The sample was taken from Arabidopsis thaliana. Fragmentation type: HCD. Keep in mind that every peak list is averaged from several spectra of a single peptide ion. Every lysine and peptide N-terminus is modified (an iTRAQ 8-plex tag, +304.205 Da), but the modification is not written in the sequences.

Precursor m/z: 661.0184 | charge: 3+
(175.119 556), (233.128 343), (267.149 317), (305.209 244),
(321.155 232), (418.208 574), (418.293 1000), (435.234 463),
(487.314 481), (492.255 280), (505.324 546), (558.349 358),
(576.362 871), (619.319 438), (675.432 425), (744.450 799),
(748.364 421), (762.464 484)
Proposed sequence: ISAVSIFFETM(+15.99)PYR (very high, 99%)
PTMs: oxidation on M11
Calculated mass: 1980.0333 Da
Bond coverage: 7 of 13
Stretches of unproven order: I6-M11, P12-Y13
What each peak is: 175.119 = y1, 305.209 = whole tag, 321.155 = y2-NH3, 418.208 = y3-NH3, 418.293 = b1, 435.234 = y3, 487.314 = b2-H2O, 505.324 = b2, 558.349 = b3-H2O, 576.362 = b3, 619.319 = y5-CH4SO, 675.432 = b4, 744.450 = b5-H2O, 748.364 = y6-CH4SO, 762.464 = b5